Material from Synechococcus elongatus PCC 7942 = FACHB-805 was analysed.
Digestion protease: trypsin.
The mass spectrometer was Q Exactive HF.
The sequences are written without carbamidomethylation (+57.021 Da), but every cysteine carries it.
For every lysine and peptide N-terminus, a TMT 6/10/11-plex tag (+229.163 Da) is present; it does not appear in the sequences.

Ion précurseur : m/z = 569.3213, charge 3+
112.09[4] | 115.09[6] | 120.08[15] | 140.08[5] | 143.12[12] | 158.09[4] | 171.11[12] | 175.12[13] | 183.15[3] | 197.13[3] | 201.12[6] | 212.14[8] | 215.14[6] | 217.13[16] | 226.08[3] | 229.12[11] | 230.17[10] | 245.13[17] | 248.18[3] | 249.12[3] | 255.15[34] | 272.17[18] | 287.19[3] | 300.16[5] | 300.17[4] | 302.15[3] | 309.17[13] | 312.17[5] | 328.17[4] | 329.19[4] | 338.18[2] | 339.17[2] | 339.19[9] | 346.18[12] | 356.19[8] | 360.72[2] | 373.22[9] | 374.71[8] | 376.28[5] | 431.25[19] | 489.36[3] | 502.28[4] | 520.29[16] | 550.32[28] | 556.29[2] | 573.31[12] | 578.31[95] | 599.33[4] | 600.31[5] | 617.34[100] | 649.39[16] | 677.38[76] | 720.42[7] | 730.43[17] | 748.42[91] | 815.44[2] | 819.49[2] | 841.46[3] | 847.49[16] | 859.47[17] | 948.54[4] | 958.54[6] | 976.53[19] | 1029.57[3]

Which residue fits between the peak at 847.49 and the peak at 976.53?
The residue matching the gap of 129.04 is glutamate (E), residue mass 129.04.

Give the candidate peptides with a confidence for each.
GSGFVAVEIPFTPR
Conf.: 0.99

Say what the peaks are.
ion	m/z
immonium R-NH3	112.09
immonium F	120.08
internal VA-CO	143.12
y1-NH3	158.09
internal VA	171.11
y1	175.12
internal VE-CO	201.12
internal PF-CO	217.13
internal VE	229.12
cleaved tag	230.17
internal PF	245.13
internal FT	249.12
y2-NH3	255.15
y2	272.17
b1	287.19
internal AVE	300.16
y5-H2O++	300.17
y5++	309.17
internal PFT-H2O	328.17
internal PFT	346.18
y3-NH3	356.19
y3	373.22
b3	431.25
y4-H2O	502.28
y4	520.29
a4	550.32
b4	578.31
y5-H2O	599.33
y5-NH3	600.31
y5	617.34
a5	649.39
b5	677.38
a6	720.42
y6	730.43
b6	748.42
a7	819.49
y7-H2O	841.46
b7	847.49
y7	859.47
a8	948.54
y8	958.54
b8	976.53
y9	1029.57

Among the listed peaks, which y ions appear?
y1, y2, y3, y4, y5, y6, y7, y8 and y9.

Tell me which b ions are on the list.
b1, b3, b4, b5, b6, b7 and b8.